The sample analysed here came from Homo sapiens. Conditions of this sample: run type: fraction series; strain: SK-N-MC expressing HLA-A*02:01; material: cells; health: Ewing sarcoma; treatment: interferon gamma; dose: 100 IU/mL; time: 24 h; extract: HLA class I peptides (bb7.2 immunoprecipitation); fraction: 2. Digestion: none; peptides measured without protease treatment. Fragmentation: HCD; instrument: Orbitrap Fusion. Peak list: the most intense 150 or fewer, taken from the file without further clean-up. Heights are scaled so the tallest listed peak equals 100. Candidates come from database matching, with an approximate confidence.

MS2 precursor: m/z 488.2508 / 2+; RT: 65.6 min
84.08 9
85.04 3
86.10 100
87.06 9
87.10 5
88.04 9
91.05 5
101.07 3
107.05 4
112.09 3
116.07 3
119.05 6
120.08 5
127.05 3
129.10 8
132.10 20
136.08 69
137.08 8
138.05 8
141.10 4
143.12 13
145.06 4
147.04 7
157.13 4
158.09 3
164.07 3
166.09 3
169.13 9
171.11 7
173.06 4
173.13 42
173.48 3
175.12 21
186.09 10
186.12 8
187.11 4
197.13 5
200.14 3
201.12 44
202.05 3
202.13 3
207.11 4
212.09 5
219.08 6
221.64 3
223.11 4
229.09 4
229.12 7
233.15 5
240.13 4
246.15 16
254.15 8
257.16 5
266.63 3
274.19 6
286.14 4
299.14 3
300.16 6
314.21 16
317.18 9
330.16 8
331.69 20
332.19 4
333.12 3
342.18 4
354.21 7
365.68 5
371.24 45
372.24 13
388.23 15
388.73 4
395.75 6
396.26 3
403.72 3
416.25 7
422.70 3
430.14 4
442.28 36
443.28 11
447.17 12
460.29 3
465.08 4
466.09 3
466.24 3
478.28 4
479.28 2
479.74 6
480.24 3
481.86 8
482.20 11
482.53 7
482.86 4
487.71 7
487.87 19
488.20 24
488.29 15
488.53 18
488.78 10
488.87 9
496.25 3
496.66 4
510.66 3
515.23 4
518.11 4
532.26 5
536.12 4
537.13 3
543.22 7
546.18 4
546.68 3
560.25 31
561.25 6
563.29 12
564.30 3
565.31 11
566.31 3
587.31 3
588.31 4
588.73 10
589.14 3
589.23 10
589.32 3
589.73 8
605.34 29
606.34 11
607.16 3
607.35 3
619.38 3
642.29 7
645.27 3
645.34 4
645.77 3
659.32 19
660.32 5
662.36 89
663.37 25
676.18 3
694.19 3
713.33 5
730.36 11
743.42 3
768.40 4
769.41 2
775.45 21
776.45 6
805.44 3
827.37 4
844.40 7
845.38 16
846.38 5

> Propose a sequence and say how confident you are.
AM(ox)NNIVANL
Match probability: 0.99

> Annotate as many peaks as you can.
{"86.10": "Imm-L/I", "87.06": "Imm-N", "87.10": "Imm-L/I 13C", "132.10": "y1", "219.08": "b2", "229.12": "y2-NH3", "246.15": "y2", "300.16": "y3-NH3", "317.18": "y3", "333.12": "b3", "342.18": "int(NNI)", "416.25": "y4", "430.14": "b4-NH3", "447.17": "b4", "479.74": "parent-NH3^2", "480.24": "parent-NH3^2 13C", "496.25": "b5-CH4SO", "532.26": "a5", "543.22": "b5-NH3", "560.25": "b5", "561.25": "b5 13C", "642.29": "b6-NH3", "659.32": "b6", "660.32": "b6 13C", "713.33": "b7-NH3", "730.36": "b7", "827.37": "b8-NH3", "844.40": "b8"}

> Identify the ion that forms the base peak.
For m/z 86.10, the assignment is Imm-L/I: the immonium ion of leucine or isoleucine.